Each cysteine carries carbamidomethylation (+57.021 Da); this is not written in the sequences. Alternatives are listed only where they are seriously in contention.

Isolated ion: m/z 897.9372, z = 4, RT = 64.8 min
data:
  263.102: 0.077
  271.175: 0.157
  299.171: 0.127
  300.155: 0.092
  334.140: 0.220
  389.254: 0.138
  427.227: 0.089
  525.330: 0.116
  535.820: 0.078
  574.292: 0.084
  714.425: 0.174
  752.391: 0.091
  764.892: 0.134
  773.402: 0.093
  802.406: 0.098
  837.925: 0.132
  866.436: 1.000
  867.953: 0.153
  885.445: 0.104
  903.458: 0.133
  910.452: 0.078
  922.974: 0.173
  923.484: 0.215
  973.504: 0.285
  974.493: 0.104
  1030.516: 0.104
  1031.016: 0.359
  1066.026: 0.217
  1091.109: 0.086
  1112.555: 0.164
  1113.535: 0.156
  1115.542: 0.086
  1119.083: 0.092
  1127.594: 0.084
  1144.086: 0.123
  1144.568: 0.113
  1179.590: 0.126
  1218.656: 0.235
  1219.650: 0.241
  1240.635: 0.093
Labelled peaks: y3+ at 389.254, y6+ at 714.425, y9++ at 535.820, y13++ at 773.402, y14++ at 837.925, y15++ at 866.436, y16++ at 922.974, y17++ at 973.504, y18++ at 1031.016, y19++ at 1112.555, b4+ at 299.171, b5+ at 427.227, b6+ at 574.292, b8+ at 802.406, b9+ at 903.458, b11+ at 1115.542, y2-NH3+ at 271.175, y13-NH3++ at 764.892, b9-H2O+ at 885.445, int. LGE at 300.155
Rank 1: AAGVQFLDTPDSYYDTLGEW(+31.99)AGETRVPVETLR
Reliability: 0.85
Alternatives: none found
Theoretical neutral mass: 3587.7056 Da | Precursor error: +3.9 ppm | Share of listed intensity explained: 58% | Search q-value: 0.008 | Protein match: 4-hydroxyphenylpyruvate dioxygenase (hppD, A0ABY6I8Q6) | Species: Streptomyces peucetius | Precursor neutral mass: 3587.720 Da | Residues whose order the peaks leave open: A1-V4, L7-D8, P10-D11, S12-Y13, W20-E23, T24-V26, P27-E29, T30-R32

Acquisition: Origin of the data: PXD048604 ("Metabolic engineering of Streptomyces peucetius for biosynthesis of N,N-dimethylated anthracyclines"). The sample material stems from Streptomyces peucetius subsp. caesius. Digestion: trypsin. The fragmentation method was HCD, and the measurements were made on Q Exactive HF.